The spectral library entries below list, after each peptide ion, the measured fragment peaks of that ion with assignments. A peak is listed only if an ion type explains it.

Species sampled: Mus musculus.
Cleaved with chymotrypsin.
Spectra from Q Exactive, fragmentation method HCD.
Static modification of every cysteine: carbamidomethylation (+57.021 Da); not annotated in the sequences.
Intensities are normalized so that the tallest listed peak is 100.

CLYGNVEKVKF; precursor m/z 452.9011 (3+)
mz:133.043 h:14 ion:a1
mz:136.075 h:75 ion:imm. Y
mz:166.086 h:9 ion:y1
mz:228.170 h:11 ion:KV internal
mz:246.126 h:100 ion:a2
mz:335.134 h:13 ion:YGN internal
mz:460.761 h:9 ion:y8^2
mz:542.293 h:14 ion:y9^2
mz:650.382 h:10 ion:y5
mz:749.446 h:8 ion:y6
mz:920.502 h:9 ion:y8
Confidence: 99%